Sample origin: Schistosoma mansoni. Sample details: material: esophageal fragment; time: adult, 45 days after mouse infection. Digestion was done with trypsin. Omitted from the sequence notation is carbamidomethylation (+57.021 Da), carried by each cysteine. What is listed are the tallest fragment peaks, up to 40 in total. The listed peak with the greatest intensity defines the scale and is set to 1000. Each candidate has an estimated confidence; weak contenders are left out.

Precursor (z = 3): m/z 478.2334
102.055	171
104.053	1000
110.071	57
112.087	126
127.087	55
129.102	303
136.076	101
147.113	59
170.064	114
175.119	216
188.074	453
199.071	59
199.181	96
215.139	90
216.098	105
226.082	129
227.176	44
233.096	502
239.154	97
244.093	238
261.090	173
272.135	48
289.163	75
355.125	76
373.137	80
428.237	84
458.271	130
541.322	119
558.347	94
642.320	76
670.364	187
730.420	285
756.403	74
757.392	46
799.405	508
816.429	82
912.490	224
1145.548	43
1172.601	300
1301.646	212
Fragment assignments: 175.119 (y1+) | 289.163 (y2+) | 558.347 (y4+) | 816.429 (y6+) | 1172.601 (y9+) | 1301.646 (y10+) | 261.090 (b2+) | 272.135 (y2-NH3+) | 428.237 (y3-NH3+) | 541.322 (y4-NH3+) | 670.364 (y5-NH3+) | 799.405 (y6-NH3+) | 912.490 (y7-NH3+) | 642.320 (y10-H2O++) | 233.096 (a2+) | 216.098 (internal-EN-CO) | 226.082 (internal-EN-H2O) | 244.093 (internal-EN) | 355.125 (internal-ENE-H2O) | 373.137 (internal-ENE) | 102.055 (imm E) | 104.053 (imm M) | 112.087 (imm R-NH3)
Leading candidate: MENEIEEIRNR 0.99
Modified residues: none
Matched intensity: 70%
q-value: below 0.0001
Protein match: Major egg antigen (A0A5K4F2D7)
Location: 106-116
Protein's organism: Schistosoma mansoni
Residues the ladder does not order: N3-I5, I8-R9